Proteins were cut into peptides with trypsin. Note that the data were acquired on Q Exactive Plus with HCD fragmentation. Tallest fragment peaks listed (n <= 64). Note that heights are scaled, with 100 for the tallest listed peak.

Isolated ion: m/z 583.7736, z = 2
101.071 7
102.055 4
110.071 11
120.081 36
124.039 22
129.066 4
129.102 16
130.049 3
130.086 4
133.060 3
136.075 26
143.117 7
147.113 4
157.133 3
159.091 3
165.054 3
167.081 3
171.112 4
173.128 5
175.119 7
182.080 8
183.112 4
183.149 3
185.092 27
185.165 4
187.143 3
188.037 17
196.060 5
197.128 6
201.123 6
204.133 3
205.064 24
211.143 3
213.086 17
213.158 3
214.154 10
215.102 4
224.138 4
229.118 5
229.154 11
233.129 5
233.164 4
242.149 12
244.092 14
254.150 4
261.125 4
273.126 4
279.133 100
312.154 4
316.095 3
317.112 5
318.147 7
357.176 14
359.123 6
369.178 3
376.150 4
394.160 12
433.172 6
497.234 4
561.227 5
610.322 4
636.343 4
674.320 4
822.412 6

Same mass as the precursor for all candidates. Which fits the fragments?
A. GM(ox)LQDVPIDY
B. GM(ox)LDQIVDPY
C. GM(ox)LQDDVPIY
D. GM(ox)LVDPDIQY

GM(ox)LDQIVDPY, choice B.

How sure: 0.99
Peak identities: {"101.07": "imm Q", "136.08": "imm Y", "182.08": "y1", "205.06": "b2", "254.15": "b3-CH4SO", "261.13": "y2-H2O", "279.13": "y2", "312.15": "VDP internal", "318.15": "b3", "357.18": "LDQ internal", "369.18": "b4-CH4SO", "376.15": "y3-H2O", "394.16": "y3", "433.17": "b4", "497.23": "b5-CH4SO", "561.23": "b5", "674.32": "b6"}